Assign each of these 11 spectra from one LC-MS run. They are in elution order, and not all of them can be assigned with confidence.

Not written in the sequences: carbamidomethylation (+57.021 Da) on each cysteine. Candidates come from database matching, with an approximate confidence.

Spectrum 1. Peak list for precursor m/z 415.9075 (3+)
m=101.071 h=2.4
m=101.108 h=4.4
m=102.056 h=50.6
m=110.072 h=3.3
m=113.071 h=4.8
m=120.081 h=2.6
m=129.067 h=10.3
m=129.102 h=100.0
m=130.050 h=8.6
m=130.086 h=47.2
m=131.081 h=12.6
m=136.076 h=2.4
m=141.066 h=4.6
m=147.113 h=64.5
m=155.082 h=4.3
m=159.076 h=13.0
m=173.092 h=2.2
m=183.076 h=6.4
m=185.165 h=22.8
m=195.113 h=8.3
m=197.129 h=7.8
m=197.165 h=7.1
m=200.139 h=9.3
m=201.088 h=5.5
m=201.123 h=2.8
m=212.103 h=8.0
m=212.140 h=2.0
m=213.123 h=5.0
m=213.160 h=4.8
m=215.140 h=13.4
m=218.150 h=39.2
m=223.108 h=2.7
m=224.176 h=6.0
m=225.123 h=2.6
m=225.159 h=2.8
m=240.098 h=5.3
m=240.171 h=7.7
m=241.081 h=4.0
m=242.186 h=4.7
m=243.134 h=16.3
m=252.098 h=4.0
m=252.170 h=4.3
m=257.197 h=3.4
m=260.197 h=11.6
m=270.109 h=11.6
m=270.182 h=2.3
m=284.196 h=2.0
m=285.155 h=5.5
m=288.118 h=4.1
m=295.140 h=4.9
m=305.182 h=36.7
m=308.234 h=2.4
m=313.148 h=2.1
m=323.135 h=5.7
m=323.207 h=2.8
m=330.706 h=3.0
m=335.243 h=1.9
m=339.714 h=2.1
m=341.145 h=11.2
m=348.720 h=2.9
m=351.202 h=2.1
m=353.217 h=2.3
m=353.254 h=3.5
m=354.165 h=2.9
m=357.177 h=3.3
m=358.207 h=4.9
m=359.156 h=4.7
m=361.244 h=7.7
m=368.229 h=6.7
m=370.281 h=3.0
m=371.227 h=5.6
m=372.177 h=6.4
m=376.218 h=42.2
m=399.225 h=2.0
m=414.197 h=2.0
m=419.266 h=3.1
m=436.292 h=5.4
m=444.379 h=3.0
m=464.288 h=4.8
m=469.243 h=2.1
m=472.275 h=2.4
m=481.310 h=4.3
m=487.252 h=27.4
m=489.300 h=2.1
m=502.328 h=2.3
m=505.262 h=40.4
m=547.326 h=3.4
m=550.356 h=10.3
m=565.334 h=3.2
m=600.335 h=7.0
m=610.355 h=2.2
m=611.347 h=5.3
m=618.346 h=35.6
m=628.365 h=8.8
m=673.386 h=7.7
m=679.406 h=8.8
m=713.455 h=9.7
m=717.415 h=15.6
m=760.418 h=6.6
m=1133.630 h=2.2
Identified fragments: 101.108 [a1], 102.056 [imm. E], 129.102 [b2^2], 130.086 [y1-NH3], 131.081 [int AS-CO], 141.066 [int AS-H2O], 147.113 [y1], 159.076 [int AS], 173.092 [int EA-CO], 183.076 [int EA-H2O], 200.139 [y2-H2O], 201.088 [int EA], 201.123 [y2-NH3], 215.140 [int IE-CO], 218.150 [y2], 225.123 [int IE-H2O], 240.171 [b2-NH3], 242.186 [int KI], 243.134 [int IE], 257.197 [b2], 270.109 [int EAS-H2O], 288.118 [int EAS], 305.182 [y3], 353.254 [b3-NH3], 354.165 [int IEE-H2O], 358.207 [y4-H2O], 359.156 [int EASA], 370.281 [b3], 371.227 [b6^2], 372.177 [int IEE], 376.218 [y4], 481.310 [b4-H2O], 487.252 [y5-H2O], 505.262 [y5], 600.335 [y6-H2O], 610.355 [b5-H2O], 618.346 [y6], 628.365 [b5]
Sequences that fit:
- KKIEELEASAK | confident
Calculated monoisotopic mass: 1244.6976 Da
Share of listed intensity explained: 68%
Cleavages seen: 8 of 10

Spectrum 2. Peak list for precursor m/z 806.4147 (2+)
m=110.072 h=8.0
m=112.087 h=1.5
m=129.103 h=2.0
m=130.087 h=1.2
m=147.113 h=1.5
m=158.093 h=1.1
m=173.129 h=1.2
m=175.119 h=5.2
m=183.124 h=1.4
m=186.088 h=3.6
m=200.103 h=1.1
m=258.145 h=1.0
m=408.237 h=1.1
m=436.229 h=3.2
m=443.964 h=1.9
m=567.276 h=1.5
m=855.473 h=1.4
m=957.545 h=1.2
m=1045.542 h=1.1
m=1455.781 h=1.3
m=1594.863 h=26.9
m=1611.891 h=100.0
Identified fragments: 110.072 [imm. H], 129.103 [y1-H2O], 130.087 [y1-NH3], 147.113 [y1], 158.093 [a2], 186.088 [b2], 258.145 [y2-H2O], 408.237 [a4], 436.229 [b4], 567.276 [b5], 1045.542 [y10]
Sequences that fit:
- ANIHMGITAENIAEK | fairly confident
Calculated monoisotopic mass: 1610.8086 Da
Share of listed intensity explained: 15%
Cleavages seen: 4 of 14

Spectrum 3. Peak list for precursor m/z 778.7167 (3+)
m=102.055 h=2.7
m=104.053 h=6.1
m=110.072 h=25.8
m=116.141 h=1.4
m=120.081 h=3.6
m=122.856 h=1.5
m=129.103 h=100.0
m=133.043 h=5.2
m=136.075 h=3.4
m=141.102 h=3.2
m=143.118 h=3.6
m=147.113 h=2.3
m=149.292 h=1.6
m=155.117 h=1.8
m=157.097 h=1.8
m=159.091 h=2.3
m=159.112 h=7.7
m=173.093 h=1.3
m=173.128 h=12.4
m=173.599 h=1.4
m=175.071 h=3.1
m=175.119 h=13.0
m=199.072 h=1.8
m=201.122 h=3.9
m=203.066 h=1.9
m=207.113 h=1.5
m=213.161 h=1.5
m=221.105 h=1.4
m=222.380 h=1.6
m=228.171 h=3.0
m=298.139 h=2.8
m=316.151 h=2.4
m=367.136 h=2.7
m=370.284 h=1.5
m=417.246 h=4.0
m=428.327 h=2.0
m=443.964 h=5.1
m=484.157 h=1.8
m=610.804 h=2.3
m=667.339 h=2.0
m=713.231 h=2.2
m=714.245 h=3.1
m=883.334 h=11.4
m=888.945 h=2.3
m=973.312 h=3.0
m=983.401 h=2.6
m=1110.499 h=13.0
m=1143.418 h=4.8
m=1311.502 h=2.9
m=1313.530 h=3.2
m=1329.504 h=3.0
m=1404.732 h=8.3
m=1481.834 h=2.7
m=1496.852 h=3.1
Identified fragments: 102.055 [imm. E], 120.081 [imm. F], 175.071 [a2], 175.119 [y1], 203.066 [b2], 298.139 [b3-H2O], 316.151 [b3], 417.246 [y3], 610.804 [y10^2], 667.339 [y11^2], 1404.732 [y12]
Sequences that fit:
- DSLENNKEAIFAANERDIER | fairly confident
Calculated monoisotopic mass: 2333.1248 Da
Share of listed intensity explained: 15%
Cleavages seen: 7 of 19

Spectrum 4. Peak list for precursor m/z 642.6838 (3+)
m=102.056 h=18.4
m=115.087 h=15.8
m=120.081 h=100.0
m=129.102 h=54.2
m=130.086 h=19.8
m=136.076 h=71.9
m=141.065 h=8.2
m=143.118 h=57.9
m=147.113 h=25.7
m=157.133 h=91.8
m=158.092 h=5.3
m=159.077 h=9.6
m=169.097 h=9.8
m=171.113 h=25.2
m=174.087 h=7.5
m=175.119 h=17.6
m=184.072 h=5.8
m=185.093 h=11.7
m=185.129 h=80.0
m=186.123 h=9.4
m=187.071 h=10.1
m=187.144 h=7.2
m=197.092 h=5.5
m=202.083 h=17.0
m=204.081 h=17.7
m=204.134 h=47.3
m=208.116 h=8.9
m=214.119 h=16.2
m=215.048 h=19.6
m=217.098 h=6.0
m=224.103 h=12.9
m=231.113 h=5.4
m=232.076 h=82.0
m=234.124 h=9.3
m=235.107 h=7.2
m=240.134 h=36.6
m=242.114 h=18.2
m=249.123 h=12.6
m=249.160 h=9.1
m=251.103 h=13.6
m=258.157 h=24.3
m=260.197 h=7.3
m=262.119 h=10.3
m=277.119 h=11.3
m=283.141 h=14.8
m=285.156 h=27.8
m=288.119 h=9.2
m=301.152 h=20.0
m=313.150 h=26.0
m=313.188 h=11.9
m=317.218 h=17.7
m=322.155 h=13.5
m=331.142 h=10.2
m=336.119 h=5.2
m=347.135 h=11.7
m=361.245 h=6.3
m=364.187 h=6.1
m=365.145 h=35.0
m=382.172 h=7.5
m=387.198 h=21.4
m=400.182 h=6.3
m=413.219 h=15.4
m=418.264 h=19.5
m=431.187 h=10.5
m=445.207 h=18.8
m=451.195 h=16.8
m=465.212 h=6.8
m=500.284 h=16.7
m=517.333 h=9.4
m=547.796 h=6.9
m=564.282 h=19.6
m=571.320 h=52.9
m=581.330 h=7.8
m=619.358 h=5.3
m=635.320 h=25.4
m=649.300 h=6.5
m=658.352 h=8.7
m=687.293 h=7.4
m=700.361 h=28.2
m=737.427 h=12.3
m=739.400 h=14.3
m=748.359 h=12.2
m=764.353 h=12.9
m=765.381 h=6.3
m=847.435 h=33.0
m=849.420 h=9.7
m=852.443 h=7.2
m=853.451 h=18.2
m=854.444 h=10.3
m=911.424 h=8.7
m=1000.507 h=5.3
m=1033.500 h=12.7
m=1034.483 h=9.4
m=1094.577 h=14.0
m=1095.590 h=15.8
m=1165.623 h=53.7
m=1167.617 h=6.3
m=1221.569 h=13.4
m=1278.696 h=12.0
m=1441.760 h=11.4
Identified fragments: 129.102 [y1-H2O], 130.086 [y1-NH3], 136.076 [imm. Y], 147.113 [y1], 157.133 [a2], 185.129 [b2], 186.123 [y2-H2O], 204.134 [y2], 283.141 [int VNS-H2O], 285.156 [int AVN], 301.152 [int VNS], 317.218 [y3], 336.119 [int DGY], 347.135 [int NSY-H2O], 364.187 [int SYI], 365.145 [int NSY], 418.264 [y4], 517.333 [y5], 547.796 [y11^2], 737.427 [y7], 852.443 [y8], 853.451 [b17-NH3^2], 1094.577 [y11], 1095.590 [y11 iso1], 1165.623 [y12], 1278.696 [y13], 1441.760 [y14]
Sequences that fit:
- LAVNSYIAGGKDGYVTLGK | confident
Calculated monoisotopic mass: 1925.0258 Da
Share of listed intensity explained: 38%
Cleavages seen: 12 of 18
Further peaks fit a co-eluting peptide: ACVPSGASTGEFEALEM[+15.9949]R (3+), giving 175.119 [y1], 232.076 [b2], 322.155 [y2], 331.142 [b3], 451.195 [y3], 564.282 [y4], 635.320 [y5], 911.424 [y7]

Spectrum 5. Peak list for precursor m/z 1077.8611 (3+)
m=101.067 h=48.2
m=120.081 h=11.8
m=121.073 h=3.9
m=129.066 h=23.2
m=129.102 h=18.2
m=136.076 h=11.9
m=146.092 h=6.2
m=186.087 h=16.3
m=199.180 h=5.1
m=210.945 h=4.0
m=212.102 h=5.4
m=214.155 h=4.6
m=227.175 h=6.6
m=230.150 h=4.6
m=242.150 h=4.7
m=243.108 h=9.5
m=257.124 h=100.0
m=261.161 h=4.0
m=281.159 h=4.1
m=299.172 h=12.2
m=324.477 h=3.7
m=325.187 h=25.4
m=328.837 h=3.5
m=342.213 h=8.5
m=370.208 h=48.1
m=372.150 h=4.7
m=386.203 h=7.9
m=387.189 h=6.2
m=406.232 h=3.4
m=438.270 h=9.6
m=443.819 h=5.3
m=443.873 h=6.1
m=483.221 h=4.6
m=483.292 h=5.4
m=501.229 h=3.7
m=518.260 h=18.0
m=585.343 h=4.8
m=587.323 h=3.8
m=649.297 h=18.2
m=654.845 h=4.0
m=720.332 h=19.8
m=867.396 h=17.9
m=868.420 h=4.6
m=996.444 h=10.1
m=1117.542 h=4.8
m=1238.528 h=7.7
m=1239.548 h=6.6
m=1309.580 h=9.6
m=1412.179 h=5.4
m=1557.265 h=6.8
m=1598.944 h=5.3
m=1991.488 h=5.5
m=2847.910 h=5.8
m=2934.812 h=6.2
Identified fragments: 120.081 [imm. F], 129.066 [b2], 129.102 [y1-H2O], 136.076 [imm. Y], 186.087 [int GQ], 199.180 [int LI-CO], 214.155 [int QL-CO], 227.175 [int LI], 230.150 [int TK], 242.150 [int QL], 243.108 [int NQ], 257.124 [b3], 261.161 [int IF], 299.172 [int GQL], 342.213 [a4], 370.208 [b4], 372.150 [int NQE], 386.203 [y3-H2O], 387.189 [y3-NH3], 483.292 [b5], 501.229 [y4-NH3], 518.260 [y4], 649.297 [y5], 720.332 [y6], 867.396 [y7], 996.444 [y8], 1309.580 [y11]
Sequences that fit:
- AGQLIFTLDSTKEQYNLANQEFAMNQEK | fairly confident
Calculated monoisotopic mass: 3230.5554 Da
Share of listed intensity explained: 67%
Cleavages seen: 10 of 27

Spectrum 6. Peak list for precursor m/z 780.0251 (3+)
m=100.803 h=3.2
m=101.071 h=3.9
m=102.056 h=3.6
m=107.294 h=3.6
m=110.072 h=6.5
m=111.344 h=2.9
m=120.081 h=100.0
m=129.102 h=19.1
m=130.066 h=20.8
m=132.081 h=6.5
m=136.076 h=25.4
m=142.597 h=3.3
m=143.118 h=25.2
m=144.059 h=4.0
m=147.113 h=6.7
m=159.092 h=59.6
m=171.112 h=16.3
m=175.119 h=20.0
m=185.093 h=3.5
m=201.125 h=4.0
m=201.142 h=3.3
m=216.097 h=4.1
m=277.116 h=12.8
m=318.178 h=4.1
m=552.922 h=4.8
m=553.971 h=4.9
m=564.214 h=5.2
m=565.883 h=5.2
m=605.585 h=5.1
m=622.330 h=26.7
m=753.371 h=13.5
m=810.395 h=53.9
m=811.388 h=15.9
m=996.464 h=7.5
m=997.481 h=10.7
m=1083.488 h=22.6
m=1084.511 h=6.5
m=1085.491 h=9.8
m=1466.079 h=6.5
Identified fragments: 102.056 [imm. E], 120.081 [imm. F], 136.076 [imm. Y], 143.118 [a2], 159.092 [imm. W], 171.112 [b2], 175.119 [y1], 216.097 [int SGA], 277.116 [int FE], 318.178 [b3], 622.330 [y5], 753.371 [y6], 810.395 [y7], 996.464 [y8], 1083.488 [y9]
Sequences that fit:
- AVFESGAGSSGSFASWGMGYNIR | fairly confident
Calculated monoisotopic mass: 2337.0484 Da
Share of listed intensity explained: 70%
Cleavages seen: 8 of 22

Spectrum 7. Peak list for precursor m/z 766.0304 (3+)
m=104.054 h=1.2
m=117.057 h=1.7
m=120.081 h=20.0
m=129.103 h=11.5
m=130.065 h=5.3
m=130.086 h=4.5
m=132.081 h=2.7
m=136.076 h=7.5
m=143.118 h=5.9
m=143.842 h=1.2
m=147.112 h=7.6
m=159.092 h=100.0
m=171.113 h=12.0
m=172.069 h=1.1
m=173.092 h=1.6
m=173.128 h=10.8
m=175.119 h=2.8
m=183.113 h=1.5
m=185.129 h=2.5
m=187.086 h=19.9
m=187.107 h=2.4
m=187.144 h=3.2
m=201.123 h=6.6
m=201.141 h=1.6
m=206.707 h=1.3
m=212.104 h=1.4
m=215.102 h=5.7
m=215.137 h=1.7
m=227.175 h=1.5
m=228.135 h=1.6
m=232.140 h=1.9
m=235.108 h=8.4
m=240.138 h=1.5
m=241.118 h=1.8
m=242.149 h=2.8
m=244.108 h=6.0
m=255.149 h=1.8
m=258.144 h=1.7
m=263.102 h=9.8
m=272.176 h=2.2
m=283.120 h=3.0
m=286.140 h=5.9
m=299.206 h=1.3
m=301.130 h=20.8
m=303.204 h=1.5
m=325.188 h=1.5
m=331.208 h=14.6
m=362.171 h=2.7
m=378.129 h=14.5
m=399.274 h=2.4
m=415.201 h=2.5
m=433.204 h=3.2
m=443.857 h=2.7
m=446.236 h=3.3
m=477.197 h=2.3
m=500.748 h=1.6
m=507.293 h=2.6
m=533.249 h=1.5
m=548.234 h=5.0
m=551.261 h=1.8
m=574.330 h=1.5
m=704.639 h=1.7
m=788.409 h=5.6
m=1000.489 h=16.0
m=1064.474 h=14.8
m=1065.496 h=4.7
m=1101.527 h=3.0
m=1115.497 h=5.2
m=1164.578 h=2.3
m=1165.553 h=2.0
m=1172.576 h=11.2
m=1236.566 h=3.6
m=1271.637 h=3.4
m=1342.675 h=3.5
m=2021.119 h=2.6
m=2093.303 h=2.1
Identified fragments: 104.054 [imm. M], 120.081 [imm. F], 143.118 [int VA-CO], 159.092 [imm. W], 171.113 [int VA], 173.092 [int AT], 175.119 [y1], 187.107 [int DV-CO], 215.102 [int DV], 232.140 [y2], 235.108 [int DF-CO], 242.149 [int AVA], 244.108 [int GW], 263.102 [int DF], 283.120 [b3-H2O], 286.140 [int DVA], 301.130 [b3], 331.208 [y3], 362.171 [int FDV], 378.129 [int DFD], 446.236 [y4], 477.197 [int DFDV], 574.330 [y5], 788.409 [y7-CH4SO], 1000.489 [y9-CH4SO], 1064.474 [y9], 1101.527 [y10-CH4SO], 1172.576 [y11-CH4SO], 1236.566 [y11], 1271.637 [y12-CH4SO], 1342.675 [y13-CH4SO]
Sequences that fit:
- GGWLDFDVAVATPDM[+15.9949]MKDVGR | tentative
- GGWLDFDVAVATPDMM[+15.9949]KDVGR | tentative
Localization is not certain.

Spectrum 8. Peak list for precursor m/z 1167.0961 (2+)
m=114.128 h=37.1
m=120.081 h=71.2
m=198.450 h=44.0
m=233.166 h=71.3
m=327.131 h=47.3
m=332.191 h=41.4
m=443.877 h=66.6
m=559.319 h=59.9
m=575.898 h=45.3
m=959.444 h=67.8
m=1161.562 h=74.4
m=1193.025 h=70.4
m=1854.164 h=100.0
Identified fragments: 120.081 [imm. F], 233.166 [a2], 332.191 [y3], 559.319 [y5], 1161.562 [y11]
Sequences that fit:
- FISGAELNNLIAMGDVENINAK | tentative

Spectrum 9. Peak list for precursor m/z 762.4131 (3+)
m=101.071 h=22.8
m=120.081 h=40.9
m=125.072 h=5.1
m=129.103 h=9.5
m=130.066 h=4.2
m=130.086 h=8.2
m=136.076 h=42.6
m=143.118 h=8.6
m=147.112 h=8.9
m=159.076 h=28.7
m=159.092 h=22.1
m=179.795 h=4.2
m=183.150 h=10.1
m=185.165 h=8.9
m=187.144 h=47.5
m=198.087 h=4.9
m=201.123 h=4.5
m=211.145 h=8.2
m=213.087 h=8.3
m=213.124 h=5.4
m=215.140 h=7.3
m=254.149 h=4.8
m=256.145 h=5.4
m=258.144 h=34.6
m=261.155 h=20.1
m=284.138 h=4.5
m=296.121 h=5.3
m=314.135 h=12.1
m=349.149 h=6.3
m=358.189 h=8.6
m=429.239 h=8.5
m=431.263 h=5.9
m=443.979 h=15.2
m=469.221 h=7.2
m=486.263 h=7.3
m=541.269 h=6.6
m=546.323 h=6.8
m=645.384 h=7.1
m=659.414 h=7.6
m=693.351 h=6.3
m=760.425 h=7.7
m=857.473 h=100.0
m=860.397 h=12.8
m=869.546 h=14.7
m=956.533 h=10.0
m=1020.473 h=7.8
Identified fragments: 101.071 [imm. Q], 129.103 [y1-H2O], 130.086 [y1-NH3], 136.076 [imm. Y], 147.112 [y1], 159.076 [b2], 159.092 [imm. W], 187.144 [int TI-CO], 213.087 [int DP], 215.140 [int TI], 256.145 [int PW-CO], 258.144 [b3], 284.138 [int PW], 314.135 [int PDT], 349.149 [int GQY], 429.239 [y8^2], 431.263 [y4], 469.221 [int PWGQ], 486.263 [b5], 645.384 [y6], 760.425 [y7], 857.473 [y8], 956.533 [y9]
Sequences that fit:
- SAVIDPWGQYIVVPDTINGIK | fairly confident
Calculated monoisotopic mass: 2284.2103 Da
Share of listed intensity explained: 66%
Cleavages seen: 9 of 20

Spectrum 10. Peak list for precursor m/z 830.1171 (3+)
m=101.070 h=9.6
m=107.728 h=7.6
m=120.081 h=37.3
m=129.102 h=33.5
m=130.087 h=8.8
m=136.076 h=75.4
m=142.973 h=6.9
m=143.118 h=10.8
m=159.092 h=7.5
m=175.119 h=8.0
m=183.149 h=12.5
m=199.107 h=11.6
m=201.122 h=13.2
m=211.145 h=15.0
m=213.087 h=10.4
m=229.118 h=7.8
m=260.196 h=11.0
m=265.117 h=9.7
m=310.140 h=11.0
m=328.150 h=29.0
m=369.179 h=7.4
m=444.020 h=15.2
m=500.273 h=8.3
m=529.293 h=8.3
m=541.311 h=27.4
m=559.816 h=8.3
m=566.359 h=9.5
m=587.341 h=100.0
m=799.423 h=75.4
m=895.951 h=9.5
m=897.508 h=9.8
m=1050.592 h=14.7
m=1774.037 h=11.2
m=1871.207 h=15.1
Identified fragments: 101.070 [imm. Q], 129.102 [y1-H2O], 130.087 [y1-NH3], 136.076 [imm. Y], 183.149 [int PL-CO], 199.107 [int PT], 201.122 [int VT], 211.145 [int PL], 213.087 [int PD], 229.118 [int LD], 260.196 [y2], 265.117 [int TY], 310.140 [int PDP], 328.150 [int PTE], 541.311 [b5], 587.341 [y5], 799.423 [y7], 1050.592 [b10]
Sequences that fit:
- NKGIQPLLDAVTYYLPDPTEIK | tentative

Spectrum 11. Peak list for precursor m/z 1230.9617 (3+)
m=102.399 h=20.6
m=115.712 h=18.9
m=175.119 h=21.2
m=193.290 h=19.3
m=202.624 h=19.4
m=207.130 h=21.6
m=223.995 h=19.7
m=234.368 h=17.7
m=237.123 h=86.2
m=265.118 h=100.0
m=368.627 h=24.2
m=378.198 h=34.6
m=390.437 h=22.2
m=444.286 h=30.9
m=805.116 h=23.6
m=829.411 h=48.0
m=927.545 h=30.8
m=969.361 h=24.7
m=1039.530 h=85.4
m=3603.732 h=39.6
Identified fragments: 175.119 [y1], 237.123 [a2], 265.118 [b2], 378.198 [b3], 829.411 [y7], 1039.530 [y9]
Sequences that fit:
- TYILPEPFFVLATQNPIEQEGTYPLPEAELDR | tentative

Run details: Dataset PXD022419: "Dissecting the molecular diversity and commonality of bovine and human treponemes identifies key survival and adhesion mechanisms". The sample: material: cell pellet. The sample was digested using trypsin. What were the spectra measured on? Q Exactive.